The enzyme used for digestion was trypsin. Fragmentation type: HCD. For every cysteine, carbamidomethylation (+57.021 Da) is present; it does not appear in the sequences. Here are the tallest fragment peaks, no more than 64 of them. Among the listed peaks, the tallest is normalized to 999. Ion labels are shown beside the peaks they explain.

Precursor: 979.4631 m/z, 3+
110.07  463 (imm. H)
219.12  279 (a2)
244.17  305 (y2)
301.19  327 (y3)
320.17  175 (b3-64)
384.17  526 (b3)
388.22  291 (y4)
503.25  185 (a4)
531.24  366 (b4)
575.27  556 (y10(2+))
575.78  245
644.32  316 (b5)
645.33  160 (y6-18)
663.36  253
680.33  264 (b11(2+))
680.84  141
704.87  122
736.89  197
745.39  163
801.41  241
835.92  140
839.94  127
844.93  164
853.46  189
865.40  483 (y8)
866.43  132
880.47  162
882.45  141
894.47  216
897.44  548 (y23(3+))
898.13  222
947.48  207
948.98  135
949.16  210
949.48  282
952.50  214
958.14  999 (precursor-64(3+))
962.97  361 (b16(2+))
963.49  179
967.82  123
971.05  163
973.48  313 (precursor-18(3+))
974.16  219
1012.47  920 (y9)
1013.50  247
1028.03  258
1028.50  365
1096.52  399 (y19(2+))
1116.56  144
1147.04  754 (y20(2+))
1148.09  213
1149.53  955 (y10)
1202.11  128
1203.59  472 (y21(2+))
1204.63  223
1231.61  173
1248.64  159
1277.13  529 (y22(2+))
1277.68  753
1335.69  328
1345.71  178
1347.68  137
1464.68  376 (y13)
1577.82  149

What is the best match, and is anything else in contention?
{"M(+15.99)VHFLTHYADKIESVHFSDQFSGPK": "90%"}